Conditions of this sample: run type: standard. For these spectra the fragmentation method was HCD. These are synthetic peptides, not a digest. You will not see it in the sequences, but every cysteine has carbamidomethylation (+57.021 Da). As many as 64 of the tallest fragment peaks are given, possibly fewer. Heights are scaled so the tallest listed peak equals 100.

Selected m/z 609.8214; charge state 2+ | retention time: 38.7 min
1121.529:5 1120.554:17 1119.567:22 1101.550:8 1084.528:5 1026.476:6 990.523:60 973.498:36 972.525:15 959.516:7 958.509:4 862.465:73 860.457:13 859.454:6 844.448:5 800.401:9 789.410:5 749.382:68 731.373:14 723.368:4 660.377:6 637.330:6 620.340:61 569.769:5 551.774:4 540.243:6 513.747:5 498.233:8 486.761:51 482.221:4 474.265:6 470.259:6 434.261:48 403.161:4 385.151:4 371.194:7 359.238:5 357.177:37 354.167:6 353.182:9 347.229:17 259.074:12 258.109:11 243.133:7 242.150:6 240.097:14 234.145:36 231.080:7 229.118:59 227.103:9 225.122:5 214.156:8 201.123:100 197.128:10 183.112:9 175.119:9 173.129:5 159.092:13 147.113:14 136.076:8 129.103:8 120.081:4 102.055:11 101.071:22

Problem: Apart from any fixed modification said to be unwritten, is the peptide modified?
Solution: The answer is no.

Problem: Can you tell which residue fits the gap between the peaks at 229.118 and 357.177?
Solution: The spacing comes out at 128.059. That corresponds to glutamine (Q), residue mass 128.059.

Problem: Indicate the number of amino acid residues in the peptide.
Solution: A total of 10 residues.

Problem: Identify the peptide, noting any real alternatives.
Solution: {"VEQLEWSLSK": "99%"}

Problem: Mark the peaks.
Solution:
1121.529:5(?) 1120.554:17(?) 1119.567:22(y9) 1101.550:8(y9-18) 1084.528:5(?) 1026.476:6(?) 990.523:60(y8) 973.498:36(y8-17) 972.525:15(?) 959.516:7(?) 958.509:4(?) 862.465:73(y7) 860.457:13(?) 859.454:6(?) 844.448:5(y7-18) 800.401:9(?) 789.410:5(?) 749.382:68(y6) 731.373:14(y6-18) 723.368:4(?) 660.377:6(?) 637.330:6(?) 620.340:61(y5) 569.769:5(?) 551.774:4(y9-17^2+) 540.243:6(?) 513.747:5(?) 498.233:8(?) 486.761:51(y8-18^2+) 482.221:4(?) 474.265:6(?) 470.259:6(b4) 434.261:48(y4) 403.161:4(internal EWS) 385.151:4(internal EWS-18) 371.194:7(internal EQL) 359.238:5(?) 357.177:37(b3) 354.167:6(?) 353.182:9(internal EQL-18) 347.229:17(y3) 259.074:12(?) 258.109:11(internal EQ) 243.133:7(internal LE) 242.150:6(internal QL) 240.097:14(internal EQ-18) 234.145:36(y2) 231.080:7(?) 229.118:59(b2) 227.103:9(?) 225.122:5(internal LE-18) 214.156:8(internal QL-28) 201.123:100(a2) 197.128:10(?) 183.112:9(?) 175.119:9(?) 173.129:5(?) 159.092:13(imm(W)) 147.113:14(y1) 136.076:8(?) 129.103:8(y1-18) 120.081:4(?) 102.055:11(imm(E)) 101.071:22(imm(Q))

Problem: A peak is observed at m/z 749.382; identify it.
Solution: m/z 749.382 represents y6, namely the last 6 residues (EWSLSK), charge 1+.

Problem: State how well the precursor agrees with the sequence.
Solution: theoretical_mz=609.8219; error=-0.8 ppm.